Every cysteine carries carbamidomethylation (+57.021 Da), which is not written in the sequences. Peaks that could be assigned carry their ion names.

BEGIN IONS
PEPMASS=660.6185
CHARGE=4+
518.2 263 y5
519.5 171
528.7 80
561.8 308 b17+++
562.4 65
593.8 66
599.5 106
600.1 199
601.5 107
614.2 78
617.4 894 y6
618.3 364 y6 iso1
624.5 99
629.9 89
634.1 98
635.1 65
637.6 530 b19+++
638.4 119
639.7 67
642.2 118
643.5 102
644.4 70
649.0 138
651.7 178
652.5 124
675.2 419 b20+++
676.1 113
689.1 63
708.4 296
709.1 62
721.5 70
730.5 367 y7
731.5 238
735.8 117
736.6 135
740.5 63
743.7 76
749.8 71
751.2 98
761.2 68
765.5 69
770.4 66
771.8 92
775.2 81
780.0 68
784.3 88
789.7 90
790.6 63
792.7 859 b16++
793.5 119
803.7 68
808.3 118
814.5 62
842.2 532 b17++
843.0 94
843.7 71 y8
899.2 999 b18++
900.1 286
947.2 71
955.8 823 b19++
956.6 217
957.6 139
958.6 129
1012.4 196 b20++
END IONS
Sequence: GNTALHIASLAGHLNIVNLLVENGAK
Match probability: 0.90
Modifications: none; Formula: C116H195N35O35; Theoretical neutral mass: 2638.4555 Da; Precursor error: -4.0 ppm; Bond coverage: 6 of 25; Protein: Ankyrin-2 (CGI_10019530, K1Q086); Observed mass: 2638.445 Da

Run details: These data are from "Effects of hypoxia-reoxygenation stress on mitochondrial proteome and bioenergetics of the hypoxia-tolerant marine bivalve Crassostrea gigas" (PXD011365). The sample under study is from Magallana gigas. Conditions of this sample: material: gill mitochondria; extract: phosphoprotein-enriched mitochondrial proteins. Cleavage enzyme: trypsin. Fragments were measured at unit resolution, so match them within 0.5 m/z.